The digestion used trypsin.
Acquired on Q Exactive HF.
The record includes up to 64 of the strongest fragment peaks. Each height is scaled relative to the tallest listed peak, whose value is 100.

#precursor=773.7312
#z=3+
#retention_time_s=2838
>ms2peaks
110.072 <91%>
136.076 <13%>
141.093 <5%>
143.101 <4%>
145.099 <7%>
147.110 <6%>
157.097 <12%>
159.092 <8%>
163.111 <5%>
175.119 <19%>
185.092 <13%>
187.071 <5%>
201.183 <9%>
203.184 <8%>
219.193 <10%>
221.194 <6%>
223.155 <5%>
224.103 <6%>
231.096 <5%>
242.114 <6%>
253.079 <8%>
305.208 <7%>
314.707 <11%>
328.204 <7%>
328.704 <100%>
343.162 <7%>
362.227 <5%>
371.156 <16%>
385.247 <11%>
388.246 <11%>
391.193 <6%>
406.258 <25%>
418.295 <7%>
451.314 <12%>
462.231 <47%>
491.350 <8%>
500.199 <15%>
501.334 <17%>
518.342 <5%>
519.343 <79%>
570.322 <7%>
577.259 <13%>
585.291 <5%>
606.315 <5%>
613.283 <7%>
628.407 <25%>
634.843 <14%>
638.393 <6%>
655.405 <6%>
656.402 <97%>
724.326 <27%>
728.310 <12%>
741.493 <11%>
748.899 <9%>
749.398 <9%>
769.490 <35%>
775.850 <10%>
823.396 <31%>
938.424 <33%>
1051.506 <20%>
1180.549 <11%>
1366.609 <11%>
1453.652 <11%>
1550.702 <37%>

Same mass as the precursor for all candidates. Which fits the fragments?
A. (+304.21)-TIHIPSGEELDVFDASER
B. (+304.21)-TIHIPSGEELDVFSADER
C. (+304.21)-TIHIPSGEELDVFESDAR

A fits best. Match counts for b and y ions: 22 for A, 20 for B and 20 for C.

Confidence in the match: 99%
Fragment matches: 110.072 is immonium H, 157.097 is int PS-CO, 175.119 is y1, 185.092 is int PS, 187.071 is int GE, 224.103 is int PSG-H2O, 242.114 is int PSG, 328.704 is b3++, 371.156 is int PSGE, 385.247 is b4++, 391.193 is y3, 406.258 is b1, 462.231 is y4, 491.350 is a2, 500.199 is int PSGEE, 501.334 is b2-H2O, 519.343 is b2, 570.322 is b8++, 577.259 is y5, 613.283 is int PSGEEL, 628.407 is a3, 634.843 is b9++, 638.393 is b3-H2O, 656.402 is b3, 724.326 is y6, 741.493 is a4, 748.899 is b11++, 749.398 is b11++ M+1, 769.490 is b4, 775.850 is y14++, 823.396 is y7, 938.424 is y8, 1051.506 is y9, 1180.549 is y10, 1366.609 is y12, 1453.652 is y13, 1550.702 is y14